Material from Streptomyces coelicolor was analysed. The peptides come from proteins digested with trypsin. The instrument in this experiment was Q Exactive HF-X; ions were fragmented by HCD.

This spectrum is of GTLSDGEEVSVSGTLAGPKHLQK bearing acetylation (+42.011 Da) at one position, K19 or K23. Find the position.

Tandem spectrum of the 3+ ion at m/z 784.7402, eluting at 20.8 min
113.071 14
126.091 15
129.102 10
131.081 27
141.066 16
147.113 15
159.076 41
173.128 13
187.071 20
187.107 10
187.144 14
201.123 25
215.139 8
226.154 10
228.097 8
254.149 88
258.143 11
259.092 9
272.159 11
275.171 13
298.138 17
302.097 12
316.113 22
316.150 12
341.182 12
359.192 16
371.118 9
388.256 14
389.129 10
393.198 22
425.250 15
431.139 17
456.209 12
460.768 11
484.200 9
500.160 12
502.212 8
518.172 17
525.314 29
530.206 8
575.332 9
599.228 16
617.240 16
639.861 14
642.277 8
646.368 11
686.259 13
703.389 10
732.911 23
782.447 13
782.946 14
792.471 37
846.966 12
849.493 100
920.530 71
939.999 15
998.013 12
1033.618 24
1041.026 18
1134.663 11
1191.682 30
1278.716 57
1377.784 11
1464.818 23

The fragment evidence, y1+ at 147.113, y3+ at 388.256 and y4+ at 525.314, agrees with K19 but not with K23. Position of the modification: K19. Written out: GTLSDGEEVSVSGTLAGPK[Acetyl]HLQK.

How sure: firm, 99%
Fragment matches: 126.091 [Imm-K(ac)-NH3], 129.102 [y1-H2O+], 131.081 [a2+], 141.066 [b2-H2O+], 147.113 [y1+], 159.076 [b2+], 173.128 [internal-LS-CO], 187.071 [internal-GE], 187.107 [internal-VS], 187.144 [internal-TL-CO], 201.123 [internal-LS], 215.139 [internal-TL], 254.149 [b3-H2O+], 258.143 [y2-NH3+], 259.092 [internal-EE], 272.159 [b3+], 275.171 [y2+], 298.138 [internal-LSD-H2O], 302.097 [internal-DGE], 316.113 [internal-GEE], 316.150 [internal-LSD], 341.182 [b4-H2O+], 359.192 [b4+], 388.256 [y3+], 389.129 [internal-SDGE], 425.250 [y7++], 431.139 [internal-DGEE], 456.209 [b5-H2O+], 460.768 [y8++], 525.314 [y4+], 639.861 [y12++], 642.277 [b7-H2O+], 646.368 [internal-PK[Acetyl]HLQ], 732.911 [y14++], 782.447 [y15++], 782.946 [y15++ 13C], 792.471 [y6+], 846.966 [y16++], 849.493 [y7+], 920.530 [y8+], 939.999 [y18++], 1033.618 [y9+], 1041.026 [y20++], 1134.663 [y10+], 1191.682 [y11+], 1278.716 [y12+], 1377.784 [y13+], 1464.818 [y14+]